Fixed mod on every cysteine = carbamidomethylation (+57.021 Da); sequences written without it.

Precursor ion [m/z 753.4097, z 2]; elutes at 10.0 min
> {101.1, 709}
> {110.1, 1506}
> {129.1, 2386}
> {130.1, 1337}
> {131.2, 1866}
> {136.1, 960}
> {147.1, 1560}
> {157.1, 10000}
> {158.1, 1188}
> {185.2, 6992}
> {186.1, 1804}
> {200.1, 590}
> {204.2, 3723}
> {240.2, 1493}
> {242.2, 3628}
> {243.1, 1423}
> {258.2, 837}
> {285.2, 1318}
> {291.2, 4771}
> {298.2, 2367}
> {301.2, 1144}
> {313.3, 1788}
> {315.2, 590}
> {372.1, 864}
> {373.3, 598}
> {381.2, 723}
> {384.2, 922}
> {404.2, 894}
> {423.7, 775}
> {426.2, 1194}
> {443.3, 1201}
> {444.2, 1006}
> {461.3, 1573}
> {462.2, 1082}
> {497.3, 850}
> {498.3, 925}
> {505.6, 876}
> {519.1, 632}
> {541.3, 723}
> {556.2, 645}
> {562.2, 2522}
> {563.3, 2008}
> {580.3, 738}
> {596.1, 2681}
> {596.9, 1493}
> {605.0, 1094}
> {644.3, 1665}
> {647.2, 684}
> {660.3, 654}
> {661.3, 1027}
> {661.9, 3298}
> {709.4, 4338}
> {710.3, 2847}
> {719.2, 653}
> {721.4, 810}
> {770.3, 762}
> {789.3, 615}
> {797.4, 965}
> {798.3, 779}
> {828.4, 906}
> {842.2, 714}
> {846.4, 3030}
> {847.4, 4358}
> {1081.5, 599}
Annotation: 147.1: y1, 204.2: y2, 291.2: y3, 404.2: y4, 461.3: y5, 562.2: y6, 709.4: y7, 846.4: y8, 423.7: y8++, 605.0: y11++, 661.3: y12++, 185.2: b2, 298.2: b3, 426.2: b4, 497.3: b5, 660.3: b6, 797.4: b7, 129.1: y1-H2O, 443.3: y5-H2O, 828.4: y8-H2O, 157.1: a2, 110.1: imm H, 136.1: imm Y
Peptide call: AILQAYHFTGLSGK
Match confidence: 99%
Runners-up: -
Mods: none; Molecular formula: C70H108N18O19; Calculated mass: 1504.8038 Da; Share of listed intensity explained: 51%; Bonds covered: 12 of 13; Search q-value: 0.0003; Observed mass: 1504.805 Da; Order not shown by the fragments: A1-I2

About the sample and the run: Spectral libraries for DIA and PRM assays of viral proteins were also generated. The peptides result from digestion with trypsin. Instrument used: Orbitrap Fusion Lumos. Expect fragment mass errors of up to 0.5 m/z.